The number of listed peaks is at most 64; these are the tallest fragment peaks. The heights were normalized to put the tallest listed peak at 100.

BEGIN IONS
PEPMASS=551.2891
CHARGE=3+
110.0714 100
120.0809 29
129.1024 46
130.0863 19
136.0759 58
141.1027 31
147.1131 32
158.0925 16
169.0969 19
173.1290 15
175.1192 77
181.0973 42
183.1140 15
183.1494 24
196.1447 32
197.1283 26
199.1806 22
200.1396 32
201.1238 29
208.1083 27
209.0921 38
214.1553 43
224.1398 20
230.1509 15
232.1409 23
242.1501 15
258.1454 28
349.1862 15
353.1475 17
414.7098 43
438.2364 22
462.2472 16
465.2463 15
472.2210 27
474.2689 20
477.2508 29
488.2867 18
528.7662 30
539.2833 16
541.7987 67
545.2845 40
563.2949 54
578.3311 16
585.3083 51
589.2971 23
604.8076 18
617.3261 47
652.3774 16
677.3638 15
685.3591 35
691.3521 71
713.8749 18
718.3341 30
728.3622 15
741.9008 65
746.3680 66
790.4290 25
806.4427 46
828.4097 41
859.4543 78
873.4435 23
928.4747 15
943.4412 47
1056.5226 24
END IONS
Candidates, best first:
  QPSGILLDHQTWTR (very high, 99%)
Molecular formula: C73H114N22O22; Calculated monoisotopic mass: 1650.8478 Da; Precursor error: -1.4 ppm; Intensity explained: 40%; Bonds covered: 9 of 13; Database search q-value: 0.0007; Species: Homo sapiens; Measured neutral mass: 1650.845 Da; Specificity: one end was not made by the enzyme; Order not shown by the fragments: Q1-P2, S3-I5, W12-T13
Labelled peaks: y1 175.1192 | y3 462.2472 | y4 563.2949 | y5 691.3521 | y6 828.4097 | y6++ 414.7098 | y7 943.4412 | y7++ 472.2210 | y8 1056.5226 | y8++ 528.7662 | y9++ 585.3083 | y12++ 713.8749 | b10++ 545.2845 | y1-NH3 158.0925 | b2-H2O 208.1083 | b2-NH3 209.0921 | b4-NH3 353.1475 | b5-H2O 465.2463 | b6-H2O 578.3311 | b8-H2O 806.4427 | internal-SGI 258.1454 | H immonium 110.0714

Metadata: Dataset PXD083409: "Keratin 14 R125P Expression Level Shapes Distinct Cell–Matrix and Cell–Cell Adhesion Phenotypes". The analysed material came from Homo sapiens. Recorded for this sample: material: integrin adhesion complexes from keratinocytes; time: 72 h culture; extract: DTBP-crosslinked integrin adhesion complex isolation, in-gel trypsin digestion. Digested with trypsin. Spectra were acquired on Q Exactive HF.